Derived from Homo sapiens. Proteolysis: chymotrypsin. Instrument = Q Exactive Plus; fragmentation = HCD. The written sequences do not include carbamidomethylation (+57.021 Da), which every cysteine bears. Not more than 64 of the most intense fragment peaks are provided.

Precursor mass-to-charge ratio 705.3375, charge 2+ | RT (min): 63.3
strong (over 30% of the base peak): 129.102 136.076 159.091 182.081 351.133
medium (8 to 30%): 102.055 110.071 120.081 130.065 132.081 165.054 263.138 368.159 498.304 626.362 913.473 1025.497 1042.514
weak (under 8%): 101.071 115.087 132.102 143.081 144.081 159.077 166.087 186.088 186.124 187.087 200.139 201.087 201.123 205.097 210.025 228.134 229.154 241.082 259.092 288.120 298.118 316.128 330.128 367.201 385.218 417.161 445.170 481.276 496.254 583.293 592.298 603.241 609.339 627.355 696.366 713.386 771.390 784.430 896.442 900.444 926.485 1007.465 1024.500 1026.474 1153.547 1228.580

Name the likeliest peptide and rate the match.
AAKNLQSAEEWY
Assignment confidence: firm
Not ruled out: none found

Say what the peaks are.
101.071 [imm Q] | 102.055 [imm E] | 115.087 [a2] | 136.076 [imm Y] | 143.081 [b2] | 159.077 [int SA] | 159.091 [imm W] | 182.081 [y1] | 200.139 [int AK] | 201.087 [int AE] | 228.134 [int NL] | 241.082 [int EE-18] | 259.092 [int EE] | 288.120 [int SAE] | 298.118 [int EW-18] | 316.128 [int EW] | 330.128 [int AEE] | 368.159 [y2] | 385.218 [b4] | 417.161 [int SAEE] | 445.170 [int EEW] | 481.276 [b5-17] | 498.304 [b5] | 609.339 [b6-17] | 626.362 [b6] | 696.366 [b7-17] | 784.430 [b8] | 896.442 [b9-17] | 913.473 [b9] | 1024.500 [b10-18] | 1025.497 [b10-17] | 1042.514 [b10]

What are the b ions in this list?
b2, b4, b5, b6, b8, b9 and b10.

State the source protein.
Alpha-internexin (INA, Q16352), residues 276 to 287.